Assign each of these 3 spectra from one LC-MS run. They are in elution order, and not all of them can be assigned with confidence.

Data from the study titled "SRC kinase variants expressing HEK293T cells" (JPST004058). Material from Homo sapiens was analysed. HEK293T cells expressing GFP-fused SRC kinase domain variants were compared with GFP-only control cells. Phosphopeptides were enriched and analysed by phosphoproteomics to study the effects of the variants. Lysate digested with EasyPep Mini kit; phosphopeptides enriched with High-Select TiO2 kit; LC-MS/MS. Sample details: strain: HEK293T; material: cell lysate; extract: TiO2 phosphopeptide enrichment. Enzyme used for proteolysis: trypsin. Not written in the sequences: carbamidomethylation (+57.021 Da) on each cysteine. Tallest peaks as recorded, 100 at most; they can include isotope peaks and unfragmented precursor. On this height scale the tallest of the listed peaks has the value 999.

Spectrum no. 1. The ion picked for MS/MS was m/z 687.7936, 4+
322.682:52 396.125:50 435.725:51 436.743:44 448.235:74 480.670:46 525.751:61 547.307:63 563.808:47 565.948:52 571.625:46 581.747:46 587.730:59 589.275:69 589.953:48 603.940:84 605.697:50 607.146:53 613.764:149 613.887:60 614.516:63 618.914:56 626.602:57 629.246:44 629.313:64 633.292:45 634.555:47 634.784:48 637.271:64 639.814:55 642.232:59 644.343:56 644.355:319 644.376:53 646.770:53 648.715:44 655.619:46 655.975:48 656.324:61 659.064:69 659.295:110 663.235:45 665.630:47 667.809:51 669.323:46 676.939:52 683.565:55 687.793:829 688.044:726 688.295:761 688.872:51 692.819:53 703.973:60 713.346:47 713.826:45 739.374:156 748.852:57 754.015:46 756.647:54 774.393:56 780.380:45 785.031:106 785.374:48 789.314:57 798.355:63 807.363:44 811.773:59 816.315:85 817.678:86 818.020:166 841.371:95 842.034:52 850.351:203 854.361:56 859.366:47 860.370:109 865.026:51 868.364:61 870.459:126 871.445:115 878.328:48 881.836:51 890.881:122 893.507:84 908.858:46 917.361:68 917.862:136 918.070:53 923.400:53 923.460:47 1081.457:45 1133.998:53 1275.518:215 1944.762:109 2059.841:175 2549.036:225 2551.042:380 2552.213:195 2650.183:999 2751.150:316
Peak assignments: 448.235: y4, 547.307: y5, 644.355: y6, 322.682: y6 2+, 870.459: y8, 435.725: y8 2+, 563.808: y11 2+, 603.940: y17 3+, 2549.036: y24, 850.351: y24 3+, 811.773: b15 2+, 713.346: y14-H3PO4 2+, 748.852: y15-H3PO4 2+, 1133.998: y22-H3PO4 2+, 841.371: b9-H3PO4, 890.881: b18-H3PO4 2+, 687.793: precursor 4+, 688.044: precursor 4+ 13C, 688.295: precursor 4+ 13C2
Putative peptide: KAPSAS[+79.9663]DSDSKADS[+79.9663]DGAKPEPVAMAR (0.35); else KAPS[+79.9663]ASDSDSKADS[+79.9663]DGAKPEPVAMAR (0.25); else KAPSASDS[+79.9663]DSKADS[+79.9663]DGAKPEPVAMAR (0.15); else KAPSASDSDS[+79.9663]KADS[+79.9663]DGAKPEPVAMAR (0.10)

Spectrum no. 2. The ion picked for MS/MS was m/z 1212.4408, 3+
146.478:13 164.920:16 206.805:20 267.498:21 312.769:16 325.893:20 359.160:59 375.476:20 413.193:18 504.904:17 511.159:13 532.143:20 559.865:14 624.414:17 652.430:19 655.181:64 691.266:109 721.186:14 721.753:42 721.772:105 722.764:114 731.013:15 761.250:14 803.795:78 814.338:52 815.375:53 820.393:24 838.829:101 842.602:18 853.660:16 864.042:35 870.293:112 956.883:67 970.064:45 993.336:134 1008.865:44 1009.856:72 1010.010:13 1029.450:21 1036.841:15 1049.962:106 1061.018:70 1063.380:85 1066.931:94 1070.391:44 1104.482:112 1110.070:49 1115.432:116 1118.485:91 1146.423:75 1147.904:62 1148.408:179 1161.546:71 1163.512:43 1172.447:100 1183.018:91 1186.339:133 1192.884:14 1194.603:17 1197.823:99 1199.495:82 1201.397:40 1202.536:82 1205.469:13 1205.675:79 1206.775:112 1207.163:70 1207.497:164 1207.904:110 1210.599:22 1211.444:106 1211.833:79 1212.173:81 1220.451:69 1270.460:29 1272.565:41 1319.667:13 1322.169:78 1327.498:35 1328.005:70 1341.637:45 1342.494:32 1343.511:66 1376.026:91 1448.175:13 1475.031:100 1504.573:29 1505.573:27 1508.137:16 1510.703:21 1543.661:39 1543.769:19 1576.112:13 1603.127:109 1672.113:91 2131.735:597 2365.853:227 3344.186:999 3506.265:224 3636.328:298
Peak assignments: 721.772: y12 2+, 1008.865: y16 2+, 2131.735: y17, 1147.904: y18 2+, 2365.853: y19, 1672.113: y28 2+, 3506.265: y29, 691.266: b6, 1070.391: b9, 1270.460: b11, 1504.573: b13, 870.293: y14-NH3 2+, 1206.775: precursor-NH3 3+, 1505.573: b13 13C
Putative peptide: [+42.0106]-SYPADDYESEAAYDPYAY[+79.9663]PSDY[+79.9663]DMHTGDPK (0.50); else [+42.0106]-SYPADDYESEAAYDPY[+79.9663]AYPSDY[+79.9663]DMHTGDPK (0.35)

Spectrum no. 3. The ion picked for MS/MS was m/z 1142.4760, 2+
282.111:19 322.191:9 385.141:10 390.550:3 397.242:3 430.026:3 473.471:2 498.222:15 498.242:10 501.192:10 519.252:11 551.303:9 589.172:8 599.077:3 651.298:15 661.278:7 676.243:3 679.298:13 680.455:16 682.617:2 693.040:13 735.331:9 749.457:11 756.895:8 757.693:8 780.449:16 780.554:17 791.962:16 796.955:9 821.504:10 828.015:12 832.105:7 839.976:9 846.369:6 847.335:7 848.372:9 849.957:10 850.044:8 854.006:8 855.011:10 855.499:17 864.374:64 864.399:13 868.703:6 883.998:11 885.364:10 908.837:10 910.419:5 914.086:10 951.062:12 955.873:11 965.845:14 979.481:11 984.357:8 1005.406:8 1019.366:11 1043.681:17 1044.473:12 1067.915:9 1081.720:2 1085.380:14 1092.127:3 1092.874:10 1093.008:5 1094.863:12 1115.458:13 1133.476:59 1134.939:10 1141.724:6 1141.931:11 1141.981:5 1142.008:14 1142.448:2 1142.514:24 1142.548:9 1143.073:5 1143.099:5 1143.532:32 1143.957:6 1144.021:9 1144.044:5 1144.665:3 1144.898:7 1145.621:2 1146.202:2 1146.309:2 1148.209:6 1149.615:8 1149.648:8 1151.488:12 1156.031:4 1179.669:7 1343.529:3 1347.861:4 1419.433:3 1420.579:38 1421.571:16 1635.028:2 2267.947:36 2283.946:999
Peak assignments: 322.191: y2, 1151.488: y8, 1420.579: y11, 679.298: b6, 864.374: b8, 1133.476: b11, 1005.406: y7-NH3, 498.222: b5-H2O, 661.278: b6-H2O, 846.369: b8-H2O, 1115.458: b11-H2O, 651.298: a6, 2283.946: precursor, 1421.571: y11 13C
Putative peptide: ESEGLYGQPGDETY[+79.9663]QDIFR (0.45); else ESEGLYGQPGDET[+79.9663]YQDIFR (0.15)